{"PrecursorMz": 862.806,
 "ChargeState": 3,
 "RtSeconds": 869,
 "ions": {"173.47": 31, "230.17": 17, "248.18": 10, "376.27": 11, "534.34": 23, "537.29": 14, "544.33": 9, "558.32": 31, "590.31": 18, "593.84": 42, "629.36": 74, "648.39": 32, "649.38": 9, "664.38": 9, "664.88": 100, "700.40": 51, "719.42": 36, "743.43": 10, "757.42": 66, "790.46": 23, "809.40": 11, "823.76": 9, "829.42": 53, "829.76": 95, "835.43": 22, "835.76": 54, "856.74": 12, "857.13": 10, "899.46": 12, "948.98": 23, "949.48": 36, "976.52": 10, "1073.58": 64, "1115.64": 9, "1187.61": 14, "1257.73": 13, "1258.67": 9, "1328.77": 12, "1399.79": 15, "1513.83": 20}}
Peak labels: 664.88: b9²⁺, 629.36: b8²⁺, 757.42: b11²⁺, 1073.58: y9, 700.40: b10²⁺, 593.84: b7²⁺, 719.42: y5, 648.39: y4, 558.32: b6²⁺, 534.34: y3, 790.46: y6, 1513.83: b11, 230.17: intact tag, 1399.79: b10, 537.29: y9²⁺, 1187.61: y10, 1257.73: b8, 376.27: y1, 976.52: y8, 857.13: precursor-NH3³⁺, 1115.64: b6
Best hit: [TMT6plex]-AK[TMT6plex]QEAEAAAANPDAAANGTK[TMT6plex] (confidence 99%)
PTMs: a TMT 6/10/11-plex tag on the N-terminus, a TMT 6/10/11-plex tag on K2 and a TMT 6/10/11-plex tag on K20
Theoretical neutral mass: 2585.4018 Da
Species: Chaetomium thermophilum

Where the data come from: This one is from Thermochaetoides thermophila. The proteins had been digested by trypsin. Spectra were acquired by HCD fragmentation; the instrument was Q Exactive Plus.